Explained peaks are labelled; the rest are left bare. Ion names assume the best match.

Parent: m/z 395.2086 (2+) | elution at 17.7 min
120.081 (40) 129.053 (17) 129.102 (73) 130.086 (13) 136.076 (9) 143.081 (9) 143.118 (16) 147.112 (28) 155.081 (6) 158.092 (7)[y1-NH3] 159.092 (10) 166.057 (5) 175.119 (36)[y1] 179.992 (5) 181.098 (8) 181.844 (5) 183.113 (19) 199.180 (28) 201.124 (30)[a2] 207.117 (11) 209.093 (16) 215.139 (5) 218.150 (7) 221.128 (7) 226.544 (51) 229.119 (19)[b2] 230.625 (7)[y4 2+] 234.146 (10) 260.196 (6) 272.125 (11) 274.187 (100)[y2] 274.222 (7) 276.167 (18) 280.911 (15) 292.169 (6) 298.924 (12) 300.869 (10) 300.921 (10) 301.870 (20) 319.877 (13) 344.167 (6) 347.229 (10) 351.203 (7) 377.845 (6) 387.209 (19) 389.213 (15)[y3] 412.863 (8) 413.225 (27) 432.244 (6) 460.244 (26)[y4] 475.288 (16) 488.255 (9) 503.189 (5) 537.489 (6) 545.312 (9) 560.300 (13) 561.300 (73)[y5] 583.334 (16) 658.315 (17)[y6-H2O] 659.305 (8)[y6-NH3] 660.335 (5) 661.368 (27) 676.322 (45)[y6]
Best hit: LDTADVR
P(correct): 99%
Other possibilities: none found
Precursor error: -0.2 ppm
Share of listed intensity explained: 35%
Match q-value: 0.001
Precursor neutral mass: 788.403 Da
Stretches of unproven order: none

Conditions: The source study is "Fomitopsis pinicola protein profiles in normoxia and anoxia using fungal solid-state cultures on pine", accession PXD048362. Taxonomy: Fomitopsis pinicola. Shotgun proteomics compared the brown-rot fungus Fomitopsis pinicola grown in solid-state culture on pine wood under normoxia (air) and anoxia (nitrogen). The aim was to characterise the molecular changes, including wood-degrading enzymes, induced by each atmosphere. Enzyme: trypsin. Instrument: Orbitrap Exploris 480.